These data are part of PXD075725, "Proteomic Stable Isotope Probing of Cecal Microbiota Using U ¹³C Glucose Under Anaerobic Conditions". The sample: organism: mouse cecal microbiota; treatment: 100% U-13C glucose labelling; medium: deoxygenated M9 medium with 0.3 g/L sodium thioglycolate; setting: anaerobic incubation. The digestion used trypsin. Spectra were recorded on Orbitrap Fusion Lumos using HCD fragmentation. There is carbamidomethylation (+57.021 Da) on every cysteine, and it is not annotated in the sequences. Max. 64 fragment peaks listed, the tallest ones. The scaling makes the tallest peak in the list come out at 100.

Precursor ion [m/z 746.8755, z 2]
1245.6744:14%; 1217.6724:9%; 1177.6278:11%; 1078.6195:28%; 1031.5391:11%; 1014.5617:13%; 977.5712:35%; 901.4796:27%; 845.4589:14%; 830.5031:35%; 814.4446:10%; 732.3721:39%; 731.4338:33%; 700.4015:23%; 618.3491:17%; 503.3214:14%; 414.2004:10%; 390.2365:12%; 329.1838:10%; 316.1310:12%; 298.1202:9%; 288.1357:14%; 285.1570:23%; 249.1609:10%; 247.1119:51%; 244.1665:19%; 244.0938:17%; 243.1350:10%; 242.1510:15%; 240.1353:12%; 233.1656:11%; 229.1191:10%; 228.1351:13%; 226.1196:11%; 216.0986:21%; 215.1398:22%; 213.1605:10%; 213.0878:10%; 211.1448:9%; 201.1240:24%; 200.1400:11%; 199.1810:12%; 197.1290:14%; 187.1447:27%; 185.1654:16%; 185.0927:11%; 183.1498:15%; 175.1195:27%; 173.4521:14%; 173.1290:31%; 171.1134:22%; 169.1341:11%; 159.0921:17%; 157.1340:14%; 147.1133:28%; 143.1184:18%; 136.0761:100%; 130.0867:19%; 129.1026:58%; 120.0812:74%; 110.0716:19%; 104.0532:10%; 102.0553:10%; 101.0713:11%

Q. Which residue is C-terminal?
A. R, arginine.

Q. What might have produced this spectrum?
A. EWYLSNPVDLTR - very strong

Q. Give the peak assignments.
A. y1 (175.1195) | y6 (700.4015) | y7 (814.4446) | y8 (901.4796) | y9 (1014.5617) | y10 (1177.6278) | b2 (316.1310) | b2-H2O (298.1202) | a1 (102.0553) | a2 (288.1357) | imm Y (136.0761) | imm W (159.0921)

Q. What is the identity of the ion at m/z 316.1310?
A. The peak at m/z 316.1310 is b2: the first 2 residues (EW), charge 1+.

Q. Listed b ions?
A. b2.

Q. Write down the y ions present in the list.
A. y1, y6, y7, y8, y9 and y10.